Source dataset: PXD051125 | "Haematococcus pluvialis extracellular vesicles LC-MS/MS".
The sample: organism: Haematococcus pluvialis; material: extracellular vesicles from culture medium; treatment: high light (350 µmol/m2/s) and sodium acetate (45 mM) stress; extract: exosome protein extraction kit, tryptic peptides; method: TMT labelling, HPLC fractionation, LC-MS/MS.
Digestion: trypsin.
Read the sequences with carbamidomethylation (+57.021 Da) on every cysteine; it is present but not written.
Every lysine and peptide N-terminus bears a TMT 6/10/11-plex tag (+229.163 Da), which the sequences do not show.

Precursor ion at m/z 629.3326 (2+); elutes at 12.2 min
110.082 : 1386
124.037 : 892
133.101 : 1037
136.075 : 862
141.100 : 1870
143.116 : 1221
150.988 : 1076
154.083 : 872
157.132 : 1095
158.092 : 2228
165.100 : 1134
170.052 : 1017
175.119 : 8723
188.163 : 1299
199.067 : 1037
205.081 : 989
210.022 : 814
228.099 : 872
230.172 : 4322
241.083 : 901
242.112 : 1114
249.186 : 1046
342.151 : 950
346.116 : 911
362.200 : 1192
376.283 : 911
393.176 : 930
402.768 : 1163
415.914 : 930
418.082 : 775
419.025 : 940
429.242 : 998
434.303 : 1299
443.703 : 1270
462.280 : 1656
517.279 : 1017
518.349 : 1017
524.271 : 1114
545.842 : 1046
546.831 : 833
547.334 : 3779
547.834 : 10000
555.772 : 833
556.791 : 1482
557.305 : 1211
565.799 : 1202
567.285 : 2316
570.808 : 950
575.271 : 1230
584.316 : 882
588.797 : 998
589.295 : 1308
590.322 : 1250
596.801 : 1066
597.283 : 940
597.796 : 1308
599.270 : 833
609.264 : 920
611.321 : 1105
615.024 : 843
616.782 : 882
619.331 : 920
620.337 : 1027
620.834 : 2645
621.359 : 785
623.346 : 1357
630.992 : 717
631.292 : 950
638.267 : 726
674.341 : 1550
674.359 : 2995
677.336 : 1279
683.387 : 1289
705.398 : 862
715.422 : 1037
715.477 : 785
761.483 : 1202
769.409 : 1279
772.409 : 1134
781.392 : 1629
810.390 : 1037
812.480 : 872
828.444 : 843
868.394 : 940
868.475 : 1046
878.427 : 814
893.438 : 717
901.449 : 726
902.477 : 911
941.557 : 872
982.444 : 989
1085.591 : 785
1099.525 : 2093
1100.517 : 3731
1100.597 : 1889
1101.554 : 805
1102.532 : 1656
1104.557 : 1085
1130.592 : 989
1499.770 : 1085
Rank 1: CANVPPGSAR
Confidence: 50%
Precursor neutral mass: 1256.651 Da
Ion assignments:
y1: 175.119
y6: 584.316
y7: 683.387
y9: 868.475
b3: 575.271
b4: 674.341
y1-NH3: 158.092
y6-NH3: 567.285
a1: 362.200
precursor-H2O++: 620.337
cleaved tag: 230.172